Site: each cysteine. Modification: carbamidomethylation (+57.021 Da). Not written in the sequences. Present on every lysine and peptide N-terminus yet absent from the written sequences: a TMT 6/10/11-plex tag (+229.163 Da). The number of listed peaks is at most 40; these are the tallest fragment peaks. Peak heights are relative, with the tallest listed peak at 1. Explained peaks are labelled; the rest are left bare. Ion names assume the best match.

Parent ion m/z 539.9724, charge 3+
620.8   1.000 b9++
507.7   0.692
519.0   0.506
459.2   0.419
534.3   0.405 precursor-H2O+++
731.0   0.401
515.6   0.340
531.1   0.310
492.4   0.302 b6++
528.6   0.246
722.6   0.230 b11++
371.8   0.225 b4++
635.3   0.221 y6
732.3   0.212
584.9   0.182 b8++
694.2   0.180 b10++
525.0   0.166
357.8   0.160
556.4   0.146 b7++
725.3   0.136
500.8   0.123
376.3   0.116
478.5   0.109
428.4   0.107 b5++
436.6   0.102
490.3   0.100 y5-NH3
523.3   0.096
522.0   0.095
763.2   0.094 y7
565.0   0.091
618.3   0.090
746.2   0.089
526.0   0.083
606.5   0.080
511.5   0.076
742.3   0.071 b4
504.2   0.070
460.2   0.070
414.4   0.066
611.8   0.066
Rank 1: RVQELQQGAFGR [99%]
Formula: C67[13C]4H117N22[15N]O20 | Precursor error: +0.2 ppm | Intensity explained: 39% | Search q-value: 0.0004 | Protein's organism: Homo sapiens | Order not shown by the fragments: R1-E4

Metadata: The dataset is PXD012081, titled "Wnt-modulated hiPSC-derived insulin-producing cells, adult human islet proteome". In terms of species, the sample is from Homo sapiens. Sample details: run type: fraction series; material: hiPSC-derived pancreatic endocrine cells and adult pancreatic islets (mixed in TMT pool); extract: basic pH reversed-phase peptide fraction. Digestion protease: trypsin. MS2 spectra: CID, acquired on Orbitrap Fusion. Fragment m/z values are accurate only to about 0.5.